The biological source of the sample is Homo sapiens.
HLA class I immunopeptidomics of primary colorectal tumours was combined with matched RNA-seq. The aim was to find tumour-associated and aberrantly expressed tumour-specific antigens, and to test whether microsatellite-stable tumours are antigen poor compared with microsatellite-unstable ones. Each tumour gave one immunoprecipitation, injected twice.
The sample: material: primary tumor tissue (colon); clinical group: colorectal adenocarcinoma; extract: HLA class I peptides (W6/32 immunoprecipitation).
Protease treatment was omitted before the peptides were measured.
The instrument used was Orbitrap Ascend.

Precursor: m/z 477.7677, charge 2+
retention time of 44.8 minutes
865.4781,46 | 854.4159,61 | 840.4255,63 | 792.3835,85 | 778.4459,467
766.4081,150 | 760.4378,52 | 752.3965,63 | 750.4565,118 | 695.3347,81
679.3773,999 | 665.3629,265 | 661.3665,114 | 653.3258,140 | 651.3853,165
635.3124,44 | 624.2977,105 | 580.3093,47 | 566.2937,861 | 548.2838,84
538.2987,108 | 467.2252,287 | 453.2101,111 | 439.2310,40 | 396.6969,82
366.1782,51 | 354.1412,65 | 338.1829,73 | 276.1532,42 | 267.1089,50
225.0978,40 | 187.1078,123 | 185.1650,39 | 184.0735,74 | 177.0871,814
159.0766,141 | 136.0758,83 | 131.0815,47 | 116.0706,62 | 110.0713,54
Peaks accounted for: 177.0871 = y2 +SA, 276.1532 = y3 +V, 338.1829 = b3 +LSH, 467.2252 = b4 +E, 566.2937 = b5 +V, 679.3773 = b6 +I, 778.4459 = b7 +V, 865.4781 = b8 +S, 159.0766 = y2-H2O, 548.2838 = b5-H2O, 661.3665 = b6-H2O, 760.4378 = b7-H2O, 439.2310 = a4, 538.2987 = a5, 651.3853 = a6, 750.4565 = a7, 187.1078 = int. VS, 225.0978 = int. SH, 267.1089 = int. HE, 354.1412 = int. SHE, 366.1782 = int. HEV, 453.2101 = int. SHEV, 110.0713 = immonium H
Ranked matches: {"LSHEVIVSA": "99%"}
PTMs: none
Molecular formula: C42H71N11O14
Monoisotopic mass: 953.5182 Da
Share of listed intensity explained: 77%
Cleavages seen: 6 of 8
Species: Homo sapiens